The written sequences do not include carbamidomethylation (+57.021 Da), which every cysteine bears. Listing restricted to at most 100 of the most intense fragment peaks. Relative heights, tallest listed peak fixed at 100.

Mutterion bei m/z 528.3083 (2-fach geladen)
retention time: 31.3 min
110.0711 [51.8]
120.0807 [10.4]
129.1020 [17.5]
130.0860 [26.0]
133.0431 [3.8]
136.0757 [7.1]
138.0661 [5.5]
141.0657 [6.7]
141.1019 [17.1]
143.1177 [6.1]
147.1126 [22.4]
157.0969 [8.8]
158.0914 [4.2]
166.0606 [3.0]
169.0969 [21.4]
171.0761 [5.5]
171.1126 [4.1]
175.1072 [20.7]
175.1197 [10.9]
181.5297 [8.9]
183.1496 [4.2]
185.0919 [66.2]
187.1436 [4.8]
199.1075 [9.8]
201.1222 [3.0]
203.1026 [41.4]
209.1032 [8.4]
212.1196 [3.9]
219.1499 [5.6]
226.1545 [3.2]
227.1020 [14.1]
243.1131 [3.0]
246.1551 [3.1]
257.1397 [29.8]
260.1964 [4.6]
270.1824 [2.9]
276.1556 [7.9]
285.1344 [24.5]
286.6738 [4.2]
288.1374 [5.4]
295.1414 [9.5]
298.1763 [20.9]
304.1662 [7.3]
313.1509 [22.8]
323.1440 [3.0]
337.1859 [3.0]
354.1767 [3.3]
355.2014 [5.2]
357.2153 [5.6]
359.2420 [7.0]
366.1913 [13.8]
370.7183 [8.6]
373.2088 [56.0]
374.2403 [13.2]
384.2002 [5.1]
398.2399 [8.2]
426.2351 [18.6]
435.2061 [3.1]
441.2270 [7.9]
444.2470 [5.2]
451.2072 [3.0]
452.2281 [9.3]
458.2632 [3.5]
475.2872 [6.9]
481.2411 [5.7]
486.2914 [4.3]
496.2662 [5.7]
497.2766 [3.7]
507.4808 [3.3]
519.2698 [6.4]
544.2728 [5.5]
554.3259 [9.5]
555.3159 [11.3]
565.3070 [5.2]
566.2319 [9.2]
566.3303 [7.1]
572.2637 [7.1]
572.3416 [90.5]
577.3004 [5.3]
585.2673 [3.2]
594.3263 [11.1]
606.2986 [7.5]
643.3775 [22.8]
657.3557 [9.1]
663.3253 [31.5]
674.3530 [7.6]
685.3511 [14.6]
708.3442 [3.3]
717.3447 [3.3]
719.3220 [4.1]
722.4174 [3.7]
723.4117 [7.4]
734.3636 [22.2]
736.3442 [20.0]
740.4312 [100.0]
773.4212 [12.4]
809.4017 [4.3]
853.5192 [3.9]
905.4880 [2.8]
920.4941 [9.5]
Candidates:
1) TTIPAPTNLK | 0.99
PTMs: none | Theoretical neutral mass: 1054.6023 Da | Mass error: -0.2 ppm | Share of listed intensity explained: 46% | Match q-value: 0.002 | Precursor neutral mass: 1054.602 Da | Residues the ladder does not order: none
Ion assignments: 129.1020: y1-H2O+, 130.0860: y1-NH3+, 147.1126: y1+, 175.1072: a2+, 185.0919: b2-H2O+, 203.1026: b2+, 260.1964: y2+, 286.6738: y5++, 295.1414: int PTN-H2O, 298.1763: b3-H2O+, 313.1509: int PTN, 357.2153: y3-NH3+, 370.7183: y7++, 374.2403: y3+, 426.2351: int PTNL, 458.2632: y4-NH3+, 475.2872: y4+, 481.2411: int PAPTN, 554.3259: y5-H2O+, 555.3159: y5-NH3+, 572.3416: y5+, 594.3263: int PAPTNL, 643.3775: y6+, 722.4174: y7-H2O+, 740.4312: y7+, 853.5192: y8+

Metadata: The origin of the sample is Mus musculus. Proteins were cut into peptides with trypsin. Fragmentation by HCD; spectra measured on LTQ Orbitrap Elite.